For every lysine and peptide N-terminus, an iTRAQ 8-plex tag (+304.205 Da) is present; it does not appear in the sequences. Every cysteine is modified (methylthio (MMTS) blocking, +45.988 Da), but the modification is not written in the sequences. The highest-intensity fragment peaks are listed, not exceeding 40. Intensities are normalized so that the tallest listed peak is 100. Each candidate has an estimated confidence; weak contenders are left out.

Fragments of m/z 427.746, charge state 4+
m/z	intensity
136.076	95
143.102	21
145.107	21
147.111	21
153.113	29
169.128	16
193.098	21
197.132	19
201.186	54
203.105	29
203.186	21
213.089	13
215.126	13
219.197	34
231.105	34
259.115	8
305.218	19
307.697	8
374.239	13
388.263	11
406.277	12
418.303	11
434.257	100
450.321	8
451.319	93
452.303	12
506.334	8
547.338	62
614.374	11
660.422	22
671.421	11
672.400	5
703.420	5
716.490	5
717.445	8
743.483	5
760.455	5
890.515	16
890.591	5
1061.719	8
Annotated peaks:
m/z 451.319: y1
m/z 614.374: y2
m/z 307.697: y2++
m/z 434.257: b1
m/z 547.338: b2
m/z 660.422: b3
m/z 890.515: b5
m/z 136.076: Imm-Y
Leading candidate: ELLTEFGYK
Posterior probability: 90%
Chemical formula: C66[13C]14H126N16[15N]2O22 | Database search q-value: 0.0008 | Species: Homo sapiens

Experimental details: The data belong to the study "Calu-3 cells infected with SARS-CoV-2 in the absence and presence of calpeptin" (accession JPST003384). Source species: Homo sapiens. Conditions of this sample: strain: Calu-3; material: cells. enzyme=trypsin. The measurements were made on TripleTOF 5600.